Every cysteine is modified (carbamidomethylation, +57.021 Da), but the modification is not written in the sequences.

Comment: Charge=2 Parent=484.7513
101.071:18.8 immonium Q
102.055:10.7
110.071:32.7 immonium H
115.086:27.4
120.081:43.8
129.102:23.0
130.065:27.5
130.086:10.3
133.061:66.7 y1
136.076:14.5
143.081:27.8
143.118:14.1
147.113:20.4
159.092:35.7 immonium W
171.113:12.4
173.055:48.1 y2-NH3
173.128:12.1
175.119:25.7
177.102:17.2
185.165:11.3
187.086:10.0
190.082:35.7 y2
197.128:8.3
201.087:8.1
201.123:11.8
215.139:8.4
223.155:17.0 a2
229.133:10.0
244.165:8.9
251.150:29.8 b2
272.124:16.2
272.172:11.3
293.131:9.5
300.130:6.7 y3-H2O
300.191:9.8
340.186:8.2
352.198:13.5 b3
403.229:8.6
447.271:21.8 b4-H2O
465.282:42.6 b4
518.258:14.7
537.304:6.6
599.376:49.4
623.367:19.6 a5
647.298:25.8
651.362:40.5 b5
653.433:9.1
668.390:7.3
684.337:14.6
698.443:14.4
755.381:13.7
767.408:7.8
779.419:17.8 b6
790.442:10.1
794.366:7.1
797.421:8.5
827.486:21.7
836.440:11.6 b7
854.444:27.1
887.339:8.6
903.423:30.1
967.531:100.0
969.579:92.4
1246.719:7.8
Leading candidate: HITLWQGN
Confidence: secure
Elemental formula: C44H65N13O12
Theoretical neutral mass: 967.4876 Da
Error: +0.5 ppm
Intensity explained: 34%
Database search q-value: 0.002
Source protein: Photosystem I P700 chlorophyll a apoprotein A2 (psaB, Q3C1H9)
Precursor neutral mass: 967.488 Da
Residues whose order the peaks leave open: H1-I2

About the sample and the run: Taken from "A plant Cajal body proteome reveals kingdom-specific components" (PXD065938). The sample is from Nicotiana benthamiana. Sample details: material: leaf nuclear fractions and isolated Cajal bodies; extract: fluorescence-activated sorted nuclei and particles, crosslink reversed; method: label-free, Orbitrap Exploris 480, top20 HCD; pooled peak list. Digestion of the proteins employed trypsin. Multiply charged fragments may be listed at their singly charged m/z, since the data were charge-deconvoluted.